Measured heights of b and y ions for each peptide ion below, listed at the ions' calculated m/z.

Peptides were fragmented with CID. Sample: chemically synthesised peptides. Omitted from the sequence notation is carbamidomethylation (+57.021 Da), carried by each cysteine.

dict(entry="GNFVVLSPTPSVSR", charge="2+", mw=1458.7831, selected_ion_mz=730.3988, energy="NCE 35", mz_array=np.array([262.151, 319.140, 372.206, 418.208, 472.264, 517.277, 545.304, 571.332, 630.361, 644.867, 646.352, 701.888, 717.393, 743.405, 814.446, 830.437, 915.493, 943.521, 1042.589, 1141.658, 1198.647]), intensity_array=np.array([0.02, 0.06, 0.02, 0.09, 0.04, 0.14, 0.13, 0.02, 0.26, 0.04, 0.04, 0.03, 0.26, 1.00, 0.02, 0.85, 0.08, 0.48, 0.27, 0.04, 0.03]), ann=["y2", "b3", "y7^2", "b4", "y9^2", "b5", "y5", "y11^2", "b6", "y12^2", "y6", "y13^2", "b7", "y7", "b8", "y8", "b9", "y9", "y10", "y11", "b12"])

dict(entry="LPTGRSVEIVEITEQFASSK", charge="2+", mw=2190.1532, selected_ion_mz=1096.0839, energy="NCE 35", mz_array=np.array([321.177, 392.214, 525.314, 539.282, 570.283, 591.330, 612.346, 619.817, 647.872, 667.341, 676.359, 711.415, 740.880, 762.917, 796.384, 826.946, 833.930, 840.457, 897.431, 900.481, 911.981, 935.999, 940.492, 953.541, 979.515, 991.015, 1010.515, 1023.031, 1039.542, 1052.610, 1139.558, 1181.652, 1238.626, 1294.737, 1351.710, 1395.784, 1480.753, 1524.827, 1579.821, 1652.885, 1666.853, 1799.954, 1870.991, 1958.023, 1981.024]), intensity_array=np.array([0.08, 0.11, 0.08, 0.14, 0.06, 0.08, 0.06, 0.06, 0.03, 0.14, 0.06, 0.08, 0.11, 0.25, 0.44, 0.08, 0.08, 0.83, 0.67, 0.11, 0.22, 0.19, 0.42, 0.61, 0.14, 0.39, 0.44, 0.58, 0.81, 0.97, 0.47, 1.00, 0.31, 0.86, 0.39, 0.22, 0.17, 0.61, 0.06, 0.33, 0.11, 0.31, 0.31, 0.08, 0.06]), ann=["y3", "y4", "b5", "y5", "y10^2", "b11^2", "b6", "y11^2", "b12^2", "y6", "y12^2", "b7", "y13^2", "b14^2", "y7", "b15^2", "y15^2", "b8", "y8", "b16^2", "y16^2", "b17^2", "y17^2", "b9", "b18^2", "y18^2", "y9", "b19^2", "y19^2", "b10", "y10", "b11", "y11", "b12", "y12", "b13", "y13", "b14", "y14", "b15", "y15", "b16", "b17", "b18", "y18"])

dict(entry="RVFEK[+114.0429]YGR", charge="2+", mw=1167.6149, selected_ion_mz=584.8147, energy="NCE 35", mz_array=np.array([175.119, 256.177, 387.716, 395.204, 403.245, 457.230, 469.248, 497.759, 506.764, 532.288, 637.342, 766.384, 774.426, 913.453, 937.489, 994.510, 1012.521]), intensity_array=np.array([0.08, 0.02, 0.07, 0.13, 0.10, 0.07, 0.04, 0.16, 0.20, 1.00, 0.93, 0.14, 0.21, 0.30, 0.15, 0.30, 0.40]), ann=["y1", "b2", "b5^2", "y3", "b3", "y6^2", "b6^2", "b7^2", "y7^2", "b4", "y4", "y5", "b5", "y6", "b6", "b7", "y7"])

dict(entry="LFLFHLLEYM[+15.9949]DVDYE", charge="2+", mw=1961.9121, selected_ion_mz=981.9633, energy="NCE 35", mz_array=np.array([311.124, 374.244, 426.151, 521.312, 525.219, 640.246, 658.371, 662.344, 719.857, 721.811, 769.392, 771.455, 787.281, 795.345, 826.905, 851.887, 884.539, 908.437, 950.345, 1013.582, 1079.387, 1176.645, 1192.471, 1305.556, 1323.681, 1438.708, 1442.614, 1537.776, 1589.683, 1652.803, 1702.767]), intensity_array=np.array([0.11, 0.01, 0.15, 0.02, 0.09, 0.26, 0.07, 0.04, 0.12, 0.01, 0.20, 0.18, 0.28, 0.03, 0.75, 0.46, 0.47, 1.00, 0.84, 0.81, 0.19, 0.51, 0.03, 0.02, 0.32, 0.11, 0.05, 0.57, 0.05, 0.28, 0.01]), ann=["y2", "b3", "y3", "b4", "y4", "y5", "b5", "b10^2", "b11^2", "y11^2", "b12^2", "b6", "y6", "y12^2", "b13^2", "y13^2", "b7", "b14^2", "y7", "b8", "y8", "b9", "y9", "y10", "b10", "b11", "y11", "b12", "y12", "b13", "y13"])

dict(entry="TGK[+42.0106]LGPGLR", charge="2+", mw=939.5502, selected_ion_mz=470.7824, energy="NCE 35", mz_array=np.array([175.119, 288.203, 329.182, 345.224, 391.748, 420.259, 442.277, 499.299, 612.383, 766.446, 782.488]), intensity_array=np.array([0.04, 0.01, 0.55, 0.01, 0.30, 0.05, 0.67, 1.00, 0.67, 0.05, 0.03]), ann=["y1", "y2", "b3", "y3", "y7^2", "y8^2", "y4", "y5", "y6", "b8", "y7"])

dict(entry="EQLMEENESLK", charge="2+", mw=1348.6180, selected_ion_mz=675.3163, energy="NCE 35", mz_array=np.array([258.108, 260.197, 347.229, 371.193, 476.271, 490.224, 502.233, 546.766, 590.314, 610.795, 631.276, 719.357, 760.318, 848.400, 874.361, 979.440, 1003.404, 1090.436, 1092.524, 1203.520]), intensity_array=np.array([0.06, 0.06, 0.17, 0.05, 0.06, 0.05, 0.05, 0.28, 0.28, 0.06, 0.12, 0.55, 0.04, 1.00, 0.01, 0.51, 0.06, 0.03, 0.27, 0.04]), ann=["b2", "y2", "y3", "b3", "y4", "y8^2", "b4", "y9^2", "y5", "y10^2", "b5", "y6", "b6", "y7", "b7", "y8", "b8", "b9", "y9", "b10"])